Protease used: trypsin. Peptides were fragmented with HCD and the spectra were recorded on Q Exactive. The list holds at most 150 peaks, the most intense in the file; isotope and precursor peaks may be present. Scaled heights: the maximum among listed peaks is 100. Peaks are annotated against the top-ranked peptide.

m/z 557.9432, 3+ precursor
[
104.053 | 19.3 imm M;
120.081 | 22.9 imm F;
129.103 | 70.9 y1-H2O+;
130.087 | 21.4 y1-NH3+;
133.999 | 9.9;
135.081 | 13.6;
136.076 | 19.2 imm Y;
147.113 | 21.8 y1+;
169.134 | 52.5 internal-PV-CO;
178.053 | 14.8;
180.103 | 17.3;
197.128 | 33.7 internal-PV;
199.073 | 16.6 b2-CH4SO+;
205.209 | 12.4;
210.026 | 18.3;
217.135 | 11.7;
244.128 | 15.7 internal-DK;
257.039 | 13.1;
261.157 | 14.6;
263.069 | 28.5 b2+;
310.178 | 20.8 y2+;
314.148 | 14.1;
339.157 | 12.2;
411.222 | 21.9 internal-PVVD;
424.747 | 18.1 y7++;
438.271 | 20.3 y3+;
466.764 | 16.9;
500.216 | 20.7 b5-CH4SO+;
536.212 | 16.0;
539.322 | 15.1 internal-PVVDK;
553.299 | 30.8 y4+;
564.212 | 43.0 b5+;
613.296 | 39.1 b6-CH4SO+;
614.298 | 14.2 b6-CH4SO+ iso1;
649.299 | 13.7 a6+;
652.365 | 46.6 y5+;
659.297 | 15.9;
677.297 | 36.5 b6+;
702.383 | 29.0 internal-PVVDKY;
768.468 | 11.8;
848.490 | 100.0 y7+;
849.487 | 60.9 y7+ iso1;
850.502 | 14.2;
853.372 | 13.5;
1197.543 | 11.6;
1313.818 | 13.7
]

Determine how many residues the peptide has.
Peptide length = 14 residues.

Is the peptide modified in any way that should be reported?
The answer is yes: oxidation on M1 and oxidation on M7.

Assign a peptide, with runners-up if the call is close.
M[+15.9949]DGPFIM[+15.9949]PVVDKYK
Confidence in the match: high, 99%
Also possible: none